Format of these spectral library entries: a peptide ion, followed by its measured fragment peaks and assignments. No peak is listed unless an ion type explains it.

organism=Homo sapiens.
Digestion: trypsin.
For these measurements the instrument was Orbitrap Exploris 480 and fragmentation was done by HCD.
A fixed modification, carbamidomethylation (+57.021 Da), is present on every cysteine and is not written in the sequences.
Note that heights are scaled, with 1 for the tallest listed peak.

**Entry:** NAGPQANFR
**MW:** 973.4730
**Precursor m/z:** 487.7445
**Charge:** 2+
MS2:
120.081  0.156 (immonium F)
127.087  0.178 (internal-GP-28)
155.082  0.139 (internal-GP)
158.093  0.776 (a2)
169.061  0.159 (b2-17)
175.119  0.532 (y1)
186.088  0.622 (b2)
226.084  0.101 (b3-17)
226.120  0.257 (internal-PQ)
358.180  0.171 (y6-17(2+))
366.694  0.528 (y6(2+))
395.205  0.146 (y7(2+))
436.231  0.171 (y3)
507.269  0.485 (y4)
635.327  0.378 (y5)
732.380  0.705 (y6)
789.402  1.000 (y7)
860.431  0.169 (y8)
END
Posterior probability: 99%

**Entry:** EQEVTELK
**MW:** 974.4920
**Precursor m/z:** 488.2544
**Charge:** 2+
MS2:
102.055  0.336 (a1)
129.102  0.270 (y1-18)
130.086  0.174 (y1-17)
147.113  0.437 (y1)
183.112  0.088 (internal-VT-18)
201.124  0.102 (internal-VT)
203.103  0.048 (internal-TE-28)
213.087  0.064 (internal-TE-18)
231.098  0.143 (internal-TE)
240.099  0.902 (b2-18)
242.187  0.073 (y2-18)
258.109  0.093 (b2)
260.197  0.559 (y2)
312.157  0.104 (internal-EVT-18)
330.166  0.060 (internal-EVT)
344.183  0.065 (internal-TEL)
369.141  0.432 (b3-18)
371.232  0.150 (y3-18)
389.240  0.197 (y3)
459.208  0.071 (internal-EVTE)
468.210  0.054 (b4-18)
490.289  1.000 (y4)
589.358  0.444 (y5)
700.391  0.198 (y6-18)
718.400  0.779 (y6)
829.432  0.106 (y7-17)
END
Posterior probability: 99%